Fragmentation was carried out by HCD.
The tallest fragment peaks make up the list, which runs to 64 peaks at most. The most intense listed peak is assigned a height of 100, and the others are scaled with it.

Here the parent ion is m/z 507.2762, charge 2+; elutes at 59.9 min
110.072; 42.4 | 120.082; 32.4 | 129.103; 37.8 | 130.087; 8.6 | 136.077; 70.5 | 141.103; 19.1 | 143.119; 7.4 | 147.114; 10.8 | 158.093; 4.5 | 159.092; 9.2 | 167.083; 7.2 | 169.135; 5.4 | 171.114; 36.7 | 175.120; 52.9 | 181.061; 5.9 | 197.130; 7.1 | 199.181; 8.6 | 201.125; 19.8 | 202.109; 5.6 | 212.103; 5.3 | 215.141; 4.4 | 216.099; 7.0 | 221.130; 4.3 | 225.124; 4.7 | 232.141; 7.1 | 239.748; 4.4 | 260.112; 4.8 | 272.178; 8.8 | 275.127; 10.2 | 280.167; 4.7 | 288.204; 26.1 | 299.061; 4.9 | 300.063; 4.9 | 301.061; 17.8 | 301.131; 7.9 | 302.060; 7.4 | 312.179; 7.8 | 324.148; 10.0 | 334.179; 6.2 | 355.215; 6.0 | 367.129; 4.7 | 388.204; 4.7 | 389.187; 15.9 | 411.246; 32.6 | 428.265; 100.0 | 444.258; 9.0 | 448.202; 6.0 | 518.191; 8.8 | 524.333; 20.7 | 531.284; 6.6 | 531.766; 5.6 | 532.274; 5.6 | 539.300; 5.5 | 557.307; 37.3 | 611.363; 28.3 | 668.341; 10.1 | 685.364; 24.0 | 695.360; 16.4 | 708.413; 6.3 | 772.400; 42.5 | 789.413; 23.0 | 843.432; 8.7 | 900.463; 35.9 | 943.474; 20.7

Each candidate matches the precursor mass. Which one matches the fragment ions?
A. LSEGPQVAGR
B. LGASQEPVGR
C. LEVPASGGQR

Answer: B

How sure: 0.99
Matched peaks: 143.119 a2 | 158.093 y1-NH3 | 171.114 b2 | 175.120 y1 | 216.099 int(GAS) | 232.141 y2 | 334.179 y6-H2O 2+ | 428.265 y4 | 539.300 y5-H2O | 557.307 y5 | 668.341 y6-NH3 | 685.364 y6 | 772.400 y7 | 843.432 y8 | 900.463 y9